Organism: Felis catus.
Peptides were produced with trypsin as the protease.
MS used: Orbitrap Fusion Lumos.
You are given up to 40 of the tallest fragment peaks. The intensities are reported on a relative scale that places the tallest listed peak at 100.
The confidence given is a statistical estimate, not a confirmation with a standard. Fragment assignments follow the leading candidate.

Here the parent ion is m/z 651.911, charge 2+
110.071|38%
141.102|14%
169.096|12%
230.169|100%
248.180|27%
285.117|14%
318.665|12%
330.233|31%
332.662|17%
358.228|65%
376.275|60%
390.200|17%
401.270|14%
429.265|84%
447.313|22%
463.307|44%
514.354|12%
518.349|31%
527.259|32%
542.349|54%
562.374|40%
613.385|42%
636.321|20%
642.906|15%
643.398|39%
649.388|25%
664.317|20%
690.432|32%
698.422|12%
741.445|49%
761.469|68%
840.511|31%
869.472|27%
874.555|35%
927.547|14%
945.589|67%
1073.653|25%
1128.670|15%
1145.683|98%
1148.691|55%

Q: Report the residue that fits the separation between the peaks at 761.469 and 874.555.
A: The gap amounts to 113.086; the matching residue is leucine or isoleucine (L/I) at residue mass 113.084.

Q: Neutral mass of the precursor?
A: The expression (m/z − 1.00728) × 2 evaluates to 1301.807 Da.

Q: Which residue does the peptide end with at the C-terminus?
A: Lysine (K)

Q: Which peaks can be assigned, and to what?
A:
m/z 376.28: y1
m/z 463.31: y2
m/z 562.37: y3
m/z 690.43: y4
m/z 761.47: y5
m/z 874.56: y6
m/z 945.59: y7
m/z 358.23: b1
m/z 429.27: b2
m/z 542.35: b3
m/z 613.39: b4
m/z 741.45: b5
m/z 840.51: b6
m/z 927.55: b7
m/z 330.23: a1
m/z 401.27: a2
m/z 514.35: a3
m/z 642.91: parent-H2O 2+
m/z 643.40: parent-NH3 2+
m/z 230.17: cleaved tag

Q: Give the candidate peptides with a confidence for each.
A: (tmt)-QAIAQVSK(tmt)
P(correct): 0.99

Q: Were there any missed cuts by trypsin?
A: Missed cleavages: none.

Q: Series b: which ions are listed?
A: b1, b2, b3, b4, b5, b6 and b7.

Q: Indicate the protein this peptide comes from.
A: NADH dehydrogenase [ubiquinone] 1 alpha subcomplex subunit 9, mitochondrial (NDUFA9, A0ABI7ZGA4), residues 156 to 163.